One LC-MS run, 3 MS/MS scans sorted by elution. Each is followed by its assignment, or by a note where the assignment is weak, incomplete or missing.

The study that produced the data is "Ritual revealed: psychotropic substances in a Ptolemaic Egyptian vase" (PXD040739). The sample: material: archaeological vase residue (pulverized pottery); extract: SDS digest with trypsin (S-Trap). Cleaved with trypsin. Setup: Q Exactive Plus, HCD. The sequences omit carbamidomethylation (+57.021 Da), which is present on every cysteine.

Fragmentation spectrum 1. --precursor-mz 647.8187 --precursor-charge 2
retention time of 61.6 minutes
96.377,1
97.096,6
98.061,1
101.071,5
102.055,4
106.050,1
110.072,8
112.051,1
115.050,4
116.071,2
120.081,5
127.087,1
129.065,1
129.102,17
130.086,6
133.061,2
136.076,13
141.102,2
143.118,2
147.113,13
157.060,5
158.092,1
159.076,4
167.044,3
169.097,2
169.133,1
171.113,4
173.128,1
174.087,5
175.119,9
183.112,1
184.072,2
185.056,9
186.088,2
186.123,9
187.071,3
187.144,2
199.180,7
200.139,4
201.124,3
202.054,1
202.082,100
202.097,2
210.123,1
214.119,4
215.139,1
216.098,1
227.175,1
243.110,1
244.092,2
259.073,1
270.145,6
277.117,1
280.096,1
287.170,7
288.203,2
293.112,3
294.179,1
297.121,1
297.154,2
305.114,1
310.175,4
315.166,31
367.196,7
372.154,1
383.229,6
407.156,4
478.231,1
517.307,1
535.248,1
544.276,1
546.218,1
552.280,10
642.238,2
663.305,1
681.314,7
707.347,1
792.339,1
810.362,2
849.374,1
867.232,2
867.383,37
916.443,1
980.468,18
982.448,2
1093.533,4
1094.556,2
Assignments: 147.113 y1+ | 980.468 y9+ | 186.123 b2+ | 315.166 b3+ | 478.231 b4+ | 129.102 y1-H2O+ | 130.086 y1-NH3+ | 169.097 b2-NH3+ | 297.154 b3-H2O+ | 287.170 a3+ | 270.145 internal-PAT | 101.071 imm(Q) | 102.055 imm(E) | 136.076 imm(Y)
Ranked matches: {"KGEYQTDPATGK": "uncertain, 45%"}

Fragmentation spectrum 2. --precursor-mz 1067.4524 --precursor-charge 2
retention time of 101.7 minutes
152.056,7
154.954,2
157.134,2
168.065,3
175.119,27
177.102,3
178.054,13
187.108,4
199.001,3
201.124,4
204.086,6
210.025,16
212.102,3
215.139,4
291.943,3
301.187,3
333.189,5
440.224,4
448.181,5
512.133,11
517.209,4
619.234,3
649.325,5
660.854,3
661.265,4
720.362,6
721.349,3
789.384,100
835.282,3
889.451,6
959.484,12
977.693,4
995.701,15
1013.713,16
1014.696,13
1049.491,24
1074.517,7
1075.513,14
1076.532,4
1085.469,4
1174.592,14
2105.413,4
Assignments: nothing assigned
Ranked matches: no reliable match

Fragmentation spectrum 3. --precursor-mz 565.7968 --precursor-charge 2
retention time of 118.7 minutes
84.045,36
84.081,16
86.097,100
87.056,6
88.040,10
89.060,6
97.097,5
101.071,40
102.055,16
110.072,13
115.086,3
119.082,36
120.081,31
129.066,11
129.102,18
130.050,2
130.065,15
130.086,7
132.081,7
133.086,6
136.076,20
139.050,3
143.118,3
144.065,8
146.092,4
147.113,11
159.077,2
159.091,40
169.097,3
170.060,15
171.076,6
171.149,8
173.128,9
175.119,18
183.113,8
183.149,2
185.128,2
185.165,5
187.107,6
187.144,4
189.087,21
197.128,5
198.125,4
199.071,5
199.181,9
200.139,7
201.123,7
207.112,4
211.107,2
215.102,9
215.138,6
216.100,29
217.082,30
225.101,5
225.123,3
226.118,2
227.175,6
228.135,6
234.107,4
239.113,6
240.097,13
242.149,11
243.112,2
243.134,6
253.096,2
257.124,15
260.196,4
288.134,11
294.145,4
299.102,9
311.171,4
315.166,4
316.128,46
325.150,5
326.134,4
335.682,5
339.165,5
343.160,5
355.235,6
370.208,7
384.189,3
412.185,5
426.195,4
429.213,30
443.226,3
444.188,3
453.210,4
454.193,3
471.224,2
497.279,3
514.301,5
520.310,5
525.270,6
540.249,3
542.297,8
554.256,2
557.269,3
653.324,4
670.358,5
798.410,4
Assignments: nothing assigned
Ranked matches: no confident match